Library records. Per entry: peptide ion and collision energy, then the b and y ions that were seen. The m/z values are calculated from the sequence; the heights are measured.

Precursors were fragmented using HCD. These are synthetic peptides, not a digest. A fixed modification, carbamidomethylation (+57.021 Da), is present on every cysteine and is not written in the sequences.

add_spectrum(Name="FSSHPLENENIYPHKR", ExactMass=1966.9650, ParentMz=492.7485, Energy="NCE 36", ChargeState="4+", peakList=[(175.119, 18, "y1+"), (220.640, 5, "y3++"), (269.166, 16, "y4++"), (303.214, 6, "y2+"), (350.698, 6, "y5++"), (440.273, 11, "y3+"), (456.714, 2, "b8++"), (459.199, 5, "b4+"), (537.326, 100, "y4+"), (556.251, 1, "b5+"), (669.336, 2, "b6+"), (700.389, 39, "y5+"), (706.868, 1, "y11++"), (755.394, 8, "y12++"), (798.378, 6, "b7+"), (813.473, 9, "y6+"), (912.421, 5, "b8+"), (927.516, 6, "y7+"), (1041.464, 4, "b9+"), (1056.558, 1, "y8+"), (1155.506, 5, "b10+"), (1170.601, 2, "y9+"), (1299.644, 3, "y10+")])

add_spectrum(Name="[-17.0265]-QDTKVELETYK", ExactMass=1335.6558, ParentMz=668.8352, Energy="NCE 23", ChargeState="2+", peakList=[(147.113, 29, "y1+"), (310.176, 23, "y2+"), (411.224, 24, "y3+"), (456.209, 11, "b4+"), (505.282, 19, "y8++"), (540.266, 18, "y4+"), (555.277, 53, "b5+"), (555.806, 100, "y9++"), (653.350, 24, "y5+"), (684.320, 19, "b6+"), (782.393, 72, "y6+"), (797.404, 18, "b7+"), (881.461, 63, "y7+"), (926.447, 18, "b8+"), (1027.494, 17, "b9+"), (1190.558, 18, "b10+")])

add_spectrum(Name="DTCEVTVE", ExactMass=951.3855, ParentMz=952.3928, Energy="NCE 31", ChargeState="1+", peakList=[(148.060, 4, "y1+"), (217.082, 15, "b2+"), (247.129, 11, "y2+"), (377.113, 41, "b3+"), (506.155, 100, "b4+"), (605.224, 32, "b5+"), (706.271, 19, "b6+")])

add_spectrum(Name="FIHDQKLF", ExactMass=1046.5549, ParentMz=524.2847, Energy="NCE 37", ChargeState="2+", peakList=[(166.086, 100, "y1+"), (261.160, 20, "b2+"), (279.170, 40, "y2+"), (385.203, 20, "b6++"), (394.208, 99, "y6++"), (398.219, 77, "b3+"), (407.265, 20, "y3+"), (441.745, 12, "b7++"), (450.751, 12, "y7++"), (513.246, 55, "b4+"), (535.324, 15, "y4+"), (641.304, 45, "b5+"), (650.351, 17, "y5+"), (769.399, 41, "b6+"), (787.410, 39, "y6+"), (882.483, 3, "b7+"), (900.494, 3, "y7+")])

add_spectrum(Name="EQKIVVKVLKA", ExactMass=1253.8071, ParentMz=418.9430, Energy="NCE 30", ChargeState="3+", peakList=[(215.655, 5, "y4++"), (218.150, 95, "y2+"), (258.108, 8, "b2+"), (279.702, 41, "y5++"), (329.237, 20, "y6++"), (331.234, 64, "y3+"), (378.771, 26, "y7++"), (386.203, 5, "b3+"), (430.302, 93, "y4+"), (435.313, 16, "y8++"), (499.287, 21, "b4+"), (499.360, 21, "y9++"), (558.397, 100, "y5+"), (583.387, 41, "b10++"), (598.356, 15, "b5+"), (657.466, 33, "y6+"), (697.424, 7, "b6+"), (756.534, 20, "y7+"), (869.618, 8, "y8+")])

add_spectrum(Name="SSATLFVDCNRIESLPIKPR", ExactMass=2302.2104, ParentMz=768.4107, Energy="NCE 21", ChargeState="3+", peakList=[(610.404, 14, "y5+"), (799.428, 29, "y13++"), (848.962, 57, "y14++"), (922.496, 100, "y15++"), (979.038, 29, "y16++"), (1029.562, 14, "y17++")])

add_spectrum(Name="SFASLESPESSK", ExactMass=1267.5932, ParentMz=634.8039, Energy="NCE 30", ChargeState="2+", peakList=[(147.113, 6, "y1+"), (234.145, 5, "y2+"), (235.108, 100, "b2+"), (306.145, 35, "b3+"), (321.177, 19, "y3+"), (393.177, 13, "b4+"), (438.719, 2, "y8++"), (450.219, 2, "y4+"), (506.261, 2, "b5+"), (547.272, 54, "y5+"), (634.304, 82, "y6+"), (635.304, 15, "b6+"), (763.347, 84, "y7+"), (876.431, 52, "y8+"), (963.463, 97, "y9+"), (1034.500, 95, "y10+")])